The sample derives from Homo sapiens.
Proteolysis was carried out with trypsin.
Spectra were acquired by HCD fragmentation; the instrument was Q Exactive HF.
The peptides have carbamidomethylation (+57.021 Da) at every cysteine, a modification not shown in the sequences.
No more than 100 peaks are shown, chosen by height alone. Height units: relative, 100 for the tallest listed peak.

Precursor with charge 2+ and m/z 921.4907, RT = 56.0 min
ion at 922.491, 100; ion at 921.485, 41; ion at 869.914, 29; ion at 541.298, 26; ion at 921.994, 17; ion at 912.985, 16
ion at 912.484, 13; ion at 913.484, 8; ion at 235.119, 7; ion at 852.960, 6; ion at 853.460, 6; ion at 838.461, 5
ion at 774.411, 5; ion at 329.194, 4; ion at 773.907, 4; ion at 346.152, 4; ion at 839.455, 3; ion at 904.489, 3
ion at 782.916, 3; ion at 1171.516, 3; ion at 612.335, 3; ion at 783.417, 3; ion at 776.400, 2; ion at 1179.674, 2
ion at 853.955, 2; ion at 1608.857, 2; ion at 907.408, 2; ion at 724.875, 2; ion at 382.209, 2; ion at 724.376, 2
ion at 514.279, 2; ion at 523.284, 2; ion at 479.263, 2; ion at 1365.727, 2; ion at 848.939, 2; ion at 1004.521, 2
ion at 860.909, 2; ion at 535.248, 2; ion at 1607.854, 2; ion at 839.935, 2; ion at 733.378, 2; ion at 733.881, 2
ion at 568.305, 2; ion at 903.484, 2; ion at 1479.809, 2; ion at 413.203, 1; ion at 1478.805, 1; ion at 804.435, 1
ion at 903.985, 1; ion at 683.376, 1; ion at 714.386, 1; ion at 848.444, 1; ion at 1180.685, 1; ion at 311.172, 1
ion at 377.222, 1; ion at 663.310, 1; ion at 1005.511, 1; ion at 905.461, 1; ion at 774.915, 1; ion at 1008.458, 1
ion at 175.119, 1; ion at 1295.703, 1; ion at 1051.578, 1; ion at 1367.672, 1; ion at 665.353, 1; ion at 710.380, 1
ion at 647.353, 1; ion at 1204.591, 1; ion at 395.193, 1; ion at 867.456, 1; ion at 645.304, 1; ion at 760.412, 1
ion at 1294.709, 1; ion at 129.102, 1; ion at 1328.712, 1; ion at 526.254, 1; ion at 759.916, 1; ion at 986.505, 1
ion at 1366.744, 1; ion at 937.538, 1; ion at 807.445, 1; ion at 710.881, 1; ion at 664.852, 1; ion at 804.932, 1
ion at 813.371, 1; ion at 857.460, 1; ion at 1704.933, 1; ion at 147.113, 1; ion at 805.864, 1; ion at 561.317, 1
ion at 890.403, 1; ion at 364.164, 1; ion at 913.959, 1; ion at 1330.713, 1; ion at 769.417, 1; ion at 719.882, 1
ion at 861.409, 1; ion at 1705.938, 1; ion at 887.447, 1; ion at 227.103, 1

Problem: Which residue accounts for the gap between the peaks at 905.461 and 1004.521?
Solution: Subtraction gives 99.060, which matches the residue mass of valine (V) (99.068).

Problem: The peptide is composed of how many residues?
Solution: 16 residues long.

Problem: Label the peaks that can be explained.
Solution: y1 +K 147.113, y3 +VM 377.222, y4 +H 514.279, y7 +PNL 838.461, y8 +V 937.538, y9 +N 1051.578, y10 +K 1179.674, y11 +D 1294.709, y12 +A 1365.727, y12²⁺ 683.376, y13 +L 1478.805, y14 +E 1607.854, y14²⁺ 804.435, y15 +P 1704.933, y15²⁺ 852.960, b2 +HP 235.119, b3 +E 364.164, b6 +LAD 663.310, b8 +KN 905.461, b9 +V 1004.521, b12 +PNL 1328.712, b12²⁺ 664.852, b13²⁺ +H 733.378, b14²⁺ +V 782.916, b15²⁺ +M 848.444, y1-H2O 129.102, y6-NH3 724.376, b3-H2O 346.152, b6-H2O 645.304, b8-H2O 887.447, b9-H2O 986.505, b13-NH3²⁺ 724.875, b14-H2O²⁺ 773.907, b14-NH3²⁺ 774.411, b15-NH3²⁺ 839.935, parent-H2O²⁺ 912.484, parent²⁺ 921.485, internal PE 227.103, internal NVP 311.172, internal PELAD 526.254, internal PNLHV 561.317, b12²⁺ 13C 665.353, b13²⁺ 13C 733.881, b14-NH3²⁺ 13C 774.915, b14²⁺ 13C 783.417, y14²⁺ 13C 804.932, b15²⁺ 13C 848.939, y15²⁺ 13C 853.460, y15²⁺ 13C2 853.955, parent-H2O²⁺ 13C 912.985, parent-H2O²⁺ 13C2 913.484, parent²⁺ 13C 921.994, y10 13C 1180.685, y11 13C 1295.703, y13 13C 1479.809, y14 13C 1608.857, y15 13C 1705.938

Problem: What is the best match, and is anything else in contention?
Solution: HPELADKNVPNLHVMK
Confidence: 99%

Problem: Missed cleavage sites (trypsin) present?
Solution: Number missed: 1, directly after K7.